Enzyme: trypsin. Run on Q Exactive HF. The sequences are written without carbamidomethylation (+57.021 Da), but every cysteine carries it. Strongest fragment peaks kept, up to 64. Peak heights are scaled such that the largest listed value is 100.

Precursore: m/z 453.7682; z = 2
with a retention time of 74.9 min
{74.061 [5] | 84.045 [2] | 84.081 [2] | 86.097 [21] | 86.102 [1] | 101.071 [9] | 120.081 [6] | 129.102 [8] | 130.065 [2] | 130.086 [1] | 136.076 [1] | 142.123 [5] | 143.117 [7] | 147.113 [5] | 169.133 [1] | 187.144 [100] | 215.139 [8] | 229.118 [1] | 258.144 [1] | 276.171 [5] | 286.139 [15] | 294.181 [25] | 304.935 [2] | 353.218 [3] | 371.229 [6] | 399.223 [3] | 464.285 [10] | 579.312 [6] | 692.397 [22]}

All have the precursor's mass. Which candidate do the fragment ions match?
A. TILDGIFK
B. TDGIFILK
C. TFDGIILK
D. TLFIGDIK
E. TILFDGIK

Which one? A, TILDGIFK. Compare the matched b and y ions: 6 for A, 1 for B, 1 for C, 3 for D and 4 for E.

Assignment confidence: 0.99
Assignments: 147.113 [y1]; 294.181 [y2]; 464.285 [y4]; 579.312 [y5]; 692.397 [y6]; 215.139 [b2]; 129.102 [y1-H2O]; 130.086 [y1-NH3]; 276.171 [y2-H2O]; 74.061 [a1]; 187.144 [a2]; 229.118 [internal LD]; 286.139 [internal LDG]; 399.223 [internal ILDG]; 84.081 [imm K-NH3]; 86.097 [imm L/I]; 120.081 [imm F]